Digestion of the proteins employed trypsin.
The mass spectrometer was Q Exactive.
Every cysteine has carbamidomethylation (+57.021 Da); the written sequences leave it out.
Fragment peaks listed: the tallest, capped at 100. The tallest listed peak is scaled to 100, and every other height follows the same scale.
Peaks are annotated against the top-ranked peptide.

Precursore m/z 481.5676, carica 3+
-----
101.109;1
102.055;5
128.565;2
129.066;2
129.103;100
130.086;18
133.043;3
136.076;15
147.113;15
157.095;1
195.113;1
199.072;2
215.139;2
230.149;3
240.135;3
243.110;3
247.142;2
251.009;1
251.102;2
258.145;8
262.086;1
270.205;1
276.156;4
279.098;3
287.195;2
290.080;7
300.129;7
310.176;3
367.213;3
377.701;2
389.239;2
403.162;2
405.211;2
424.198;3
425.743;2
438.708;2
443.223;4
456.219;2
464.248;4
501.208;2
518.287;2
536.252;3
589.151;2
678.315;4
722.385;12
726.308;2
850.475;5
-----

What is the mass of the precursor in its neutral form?
Applying (m/z − 1.00728) × 3 yields 1441.681 Da.

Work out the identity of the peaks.
y1+ = 147.113, y2+ = 276.156, y3+ = 389.239, y4+ = 518.287, y5+ = 678.315, y1-H2O+ = 129.103, y1-NH3+ = 130.086, y2-H2O+ = 258.145, a1+ = 101.109, imm E = 102.055, imm C(cam) = 133.043, imm Y = 136.076

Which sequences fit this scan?
KYDETKCEIEK - very strong

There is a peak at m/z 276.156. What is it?
The peak at m/z 276.156 is assigned to y2+, which represents the last 2 residues (EK), charge 1+.